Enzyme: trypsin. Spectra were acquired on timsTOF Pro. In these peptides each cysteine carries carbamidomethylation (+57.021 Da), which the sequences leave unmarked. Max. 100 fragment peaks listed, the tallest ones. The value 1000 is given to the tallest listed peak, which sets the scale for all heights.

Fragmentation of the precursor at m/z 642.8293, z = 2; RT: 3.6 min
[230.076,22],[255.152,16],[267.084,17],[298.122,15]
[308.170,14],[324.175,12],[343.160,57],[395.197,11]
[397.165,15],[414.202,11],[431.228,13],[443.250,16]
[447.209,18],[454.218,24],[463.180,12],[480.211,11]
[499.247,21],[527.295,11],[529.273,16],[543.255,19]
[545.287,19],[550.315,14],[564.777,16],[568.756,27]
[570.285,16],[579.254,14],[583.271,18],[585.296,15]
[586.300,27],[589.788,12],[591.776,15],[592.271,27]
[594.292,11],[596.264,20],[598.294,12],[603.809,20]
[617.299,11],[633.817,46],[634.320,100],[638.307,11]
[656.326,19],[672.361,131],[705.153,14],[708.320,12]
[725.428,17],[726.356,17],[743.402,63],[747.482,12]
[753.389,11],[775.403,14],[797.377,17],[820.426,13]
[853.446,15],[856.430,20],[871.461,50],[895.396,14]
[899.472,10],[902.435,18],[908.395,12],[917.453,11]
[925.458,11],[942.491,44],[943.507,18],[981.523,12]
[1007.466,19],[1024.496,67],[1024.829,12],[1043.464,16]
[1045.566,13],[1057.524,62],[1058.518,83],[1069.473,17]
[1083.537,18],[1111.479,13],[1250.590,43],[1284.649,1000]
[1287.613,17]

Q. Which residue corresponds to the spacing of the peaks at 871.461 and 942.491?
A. The gap comes to 71.030. The residue that fits is alanine (A), residue mass 71.037.

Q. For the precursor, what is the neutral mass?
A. Neutral mass: 1283.644 Da; formula: (m/z − 1.00728) × 2.

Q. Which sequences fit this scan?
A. LNDAQAPKADNK, probability 99%

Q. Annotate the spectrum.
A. y6 (672.361); y7 (743.402); y8 (871.461); y9 (942.491); y10 (1057.524); y10(2+) (529.273); y11(2+) (586.300); b3 (343.160); b4 (414.202); b10 (1024.496); y8-H2O (853.446); y9-NH3 (925.458); b4-NH3 (397.165); b6-NH3 (596.264); b8-H2O (820.426); b10-NH3 (1007.466); prec-H2O(2+) (633.817); prec-NH3(2+) (634.320); prec (1284.649)

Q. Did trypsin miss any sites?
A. Cleavage was missed after K8, for a total of 1.

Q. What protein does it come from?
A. Immunoglobulin G-binding protein A (spa, P38507, Staphylococcus aureus), residues 262 to 273.